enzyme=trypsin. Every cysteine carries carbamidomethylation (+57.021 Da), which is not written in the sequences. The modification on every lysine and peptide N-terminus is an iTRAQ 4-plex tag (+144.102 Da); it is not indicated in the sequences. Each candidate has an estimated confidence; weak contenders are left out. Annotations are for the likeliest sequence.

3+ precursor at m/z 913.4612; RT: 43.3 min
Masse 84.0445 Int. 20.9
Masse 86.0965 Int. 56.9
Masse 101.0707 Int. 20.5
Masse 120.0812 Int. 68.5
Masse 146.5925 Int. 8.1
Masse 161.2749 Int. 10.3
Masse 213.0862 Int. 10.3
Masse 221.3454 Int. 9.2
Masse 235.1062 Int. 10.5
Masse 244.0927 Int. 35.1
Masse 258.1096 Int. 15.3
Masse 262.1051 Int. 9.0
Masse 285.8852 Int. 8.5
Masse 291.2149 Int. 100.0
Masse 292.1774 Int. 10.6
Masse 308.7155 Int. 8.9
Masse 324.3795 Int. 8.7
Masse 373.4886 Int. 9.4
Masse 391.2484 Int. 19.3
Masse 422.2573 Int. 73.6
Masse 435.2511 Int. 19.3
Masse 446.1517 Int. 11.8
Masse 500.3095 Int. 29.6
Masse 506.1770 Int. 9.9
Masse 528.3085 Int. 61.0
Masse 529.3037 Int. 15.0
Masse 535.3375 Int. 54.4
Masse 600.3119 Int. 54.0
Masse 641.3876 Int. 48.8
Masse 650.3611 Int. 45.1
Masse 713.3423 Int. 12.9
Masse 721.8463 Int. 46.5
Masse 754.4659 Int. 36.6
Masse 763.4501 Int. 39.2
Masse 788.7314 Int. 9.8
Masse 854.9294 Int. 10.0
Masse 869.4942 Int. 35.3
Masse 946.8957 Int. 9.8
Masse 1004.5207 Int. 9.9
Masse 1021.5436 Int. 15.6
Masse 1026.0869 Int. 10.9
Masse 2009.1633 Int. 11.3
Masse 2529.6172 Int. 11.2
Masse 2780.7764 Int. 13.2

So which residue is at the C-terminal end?
The residue is lysine (K).

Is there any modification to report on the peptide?
No, none to report.

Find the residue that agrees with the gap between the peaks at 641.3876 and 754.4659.
That is a gap of 113.0783, so it matches leucine or isoleucine (L/I) (residue mass 113.0841).

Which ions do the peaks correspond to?
291.2149  y1
422.2573  y2
535.3375  y3
650.3611  y4
763.4501  y5
1021.5436  y7
292.1774  b1
391.2484  b2
528.3085  b3
641.3876  b4
754.4659  b5
869.4942  b6
435.2511  b6²⁺
600.3119  b9²⁺
721.8463  b11²⁺
1004.5207  y7-NH3
713.3423  b11-NH3²⁺
500.3095  a3
244.0927  internal DQ
258.1096  internal QE
446.1517  internal DQSD
84.0445  Imm-E-H2O
86.0965  Imm-L/I
101.0707  Imm-Q
120.0812  Imm-F

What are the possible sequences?
FVHLLDQSDQDFQEELDLMK
Confidence: near certain, 99%

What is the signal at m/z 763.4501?
The annotation at m/z 763.4501 is y5, which stands for the last 5 residues (LDLMK), charge 1+.

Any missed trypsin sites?
Missed sites: 0.

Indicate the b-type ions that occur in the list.
b1, b2, b3, b4, b5, b6, b9 and b11.

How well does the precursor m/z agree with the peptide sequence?
Expected m/z 913.4577; deviation +3.8 ppm.